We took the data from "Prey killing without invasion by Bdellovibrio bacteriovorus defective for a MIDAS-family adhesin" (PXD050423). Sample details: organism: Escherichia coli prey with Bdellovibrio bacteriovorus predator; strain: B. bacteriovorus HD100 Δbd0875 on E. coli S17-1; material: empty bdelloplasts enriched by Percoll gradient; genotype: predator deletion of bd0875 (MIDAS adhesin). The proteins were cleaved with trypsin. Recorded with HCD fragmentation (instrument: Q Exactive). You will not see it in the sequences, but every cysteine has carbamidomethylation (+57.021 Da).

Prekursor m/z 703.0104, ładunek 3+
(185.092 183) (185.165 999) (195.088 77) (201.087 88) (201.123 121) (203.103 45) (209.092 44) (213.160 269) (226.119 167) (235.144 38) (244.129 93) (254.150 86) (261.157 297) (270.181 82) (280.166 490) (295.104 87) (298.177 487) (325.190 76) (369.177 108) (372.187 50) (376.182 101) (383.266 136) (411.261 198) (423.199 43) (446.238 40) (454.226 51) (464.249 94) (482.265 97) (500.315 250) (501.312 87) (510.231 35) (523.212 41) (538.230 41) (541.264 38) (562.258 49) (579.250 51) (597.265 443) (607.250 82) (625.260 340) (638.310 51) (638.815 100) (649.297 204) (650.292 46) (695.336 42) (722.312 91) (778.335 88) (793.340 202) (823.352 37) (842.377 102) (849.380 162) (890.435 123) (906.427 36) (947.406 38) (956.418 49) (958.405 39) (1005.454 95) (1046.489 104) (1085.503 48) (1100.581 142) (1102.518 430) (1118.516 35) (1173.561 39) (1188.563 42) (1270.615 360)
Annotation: y2 at 261.157 | y3 at 376.182 | y4 at 562.258 | y5 at 649.297 | y6 at 778.335 | y7 at 849.380 | y9 at 1005.454 | y10 at 1102.518 | y11 at 1173.561 | y12 at 1270.615 | b2 at 213.160 | y2-NH3 at 244.129 | y10-NH3 at 1085.503 | y13-H2O++ at 695.336 | a2 at 185.165 | APG internal at 226.119 | PGV internal at 254.150 | APGV internal at 325.190 | LDGH internal at 423.199 | PGVAES internal at 541.264
Ranked matches:
  LVSDLDGHPAPGVAESWDNK | 99%
Chemical formula: C92H139N25O32
Intensity explained: 42%
Bond coverage: 11 of 19
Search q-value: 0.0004
Specificity: one end was not made by the enzyme